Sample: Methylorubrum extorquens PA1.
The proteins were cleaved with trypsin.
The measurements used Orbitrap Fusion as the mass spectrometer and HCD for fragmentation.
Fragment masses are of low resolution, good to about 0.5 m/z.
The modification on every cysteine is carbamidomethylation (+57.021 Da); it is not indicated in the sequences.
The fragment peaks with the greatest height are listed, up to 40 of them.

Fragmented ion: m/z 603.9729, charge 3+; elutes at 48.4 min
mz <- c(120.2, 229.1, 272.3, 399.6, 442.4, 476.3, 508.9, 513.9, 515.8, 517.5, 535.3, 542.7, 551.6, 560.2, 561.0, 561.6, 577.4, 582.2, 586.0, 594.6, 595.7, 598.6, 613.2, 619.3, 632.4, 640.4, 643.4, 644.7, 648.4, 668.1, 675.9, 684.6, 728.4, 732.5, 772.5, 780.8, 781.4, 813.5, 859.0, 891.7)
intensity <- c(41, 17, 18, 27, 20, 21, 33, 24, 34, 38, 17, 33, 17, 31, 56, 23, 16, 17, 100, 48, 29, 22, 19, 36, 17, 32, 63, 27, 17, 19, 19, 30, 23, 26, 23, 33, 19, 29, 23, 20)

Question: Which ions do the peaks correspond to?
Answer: 120.2 imm. F; 517.5 y8^2+; 542.7 y14^3+; 577.4 b6; 582.2 y9^2+; 643.4 y5; 648.4 b7; 772.5 y6; 813.5 y14^2+

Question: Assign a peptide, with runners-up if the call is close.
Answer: ALHAALAQDFEPSHFR (0.99)

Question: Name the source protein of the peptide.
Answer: 2'-5' RNA ligase family protein (KEC54_17915, A0AAX3WA73), residues 131 to 146; the same sequence is also encoded elsewhere (other genes: 2).